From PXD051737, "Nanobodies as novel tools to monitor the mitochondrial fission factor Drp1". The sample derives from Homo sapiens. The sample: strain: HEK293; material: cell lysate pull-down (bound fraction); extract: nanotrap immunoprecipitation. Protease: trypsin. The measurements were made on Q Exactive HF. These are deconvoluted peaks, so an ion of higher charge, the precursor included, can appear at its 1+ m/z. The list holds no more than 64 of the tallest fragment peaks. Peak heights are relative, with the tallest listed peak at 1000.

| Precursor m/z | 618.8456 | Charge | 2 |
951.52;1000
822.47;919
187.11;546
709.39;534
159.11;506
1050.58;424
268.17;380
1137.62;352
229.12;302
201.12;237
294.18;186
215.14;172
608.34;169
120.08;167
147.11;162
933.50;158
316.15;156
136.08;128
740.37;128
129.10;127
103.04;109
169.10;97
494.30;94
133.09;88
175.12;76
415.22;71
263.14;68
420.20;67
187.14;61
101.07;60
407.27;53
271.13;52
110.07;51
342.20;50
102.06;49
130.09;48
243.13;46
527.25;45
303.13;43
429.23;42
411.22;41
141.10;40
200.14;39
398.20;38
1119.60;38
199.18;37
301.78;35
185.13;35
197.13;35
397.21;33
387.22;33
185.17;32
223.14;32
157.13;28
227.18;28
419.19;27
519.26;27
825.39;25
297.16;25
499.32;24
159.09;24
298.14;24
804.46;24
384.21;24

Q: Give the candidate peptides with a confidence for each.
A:
* VSVELTNSLFK, probability 0.99

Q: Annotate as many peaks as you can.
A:
y1: 147.11
y2: 294.18
y3: 407.27
y4: 494.30
y5: 608.34
y6: 709.39
y7: 822.47
y8: 951.52
y9: 1050.58
y10: 1137.62
b2: 187.11
b4: 415.22
y1-H2O: 129.10
y1-NH3: 130.09
y7-H2O: 804.46
y8-H2O: 933.50
y10-H2O: 1119.60
b2-H2O: 169.10
b3-H2O: 268.17
b4-H2O: 397.21
a2: 159.11
a4: 387.22
int. LT-CO: 187.14
int. LT-H2O: 197.13
int. SL: 201.12
int. LT: 215.14
int. VE: 229.12
int. EL: 243.13
int. SVE-H2O: 298.14
int. TNS: 303.13
int. SVE: 316.15
int. VEL: 342.20
int. SVEL: 429.23
immonium E: 102.06
immonium F: 120.08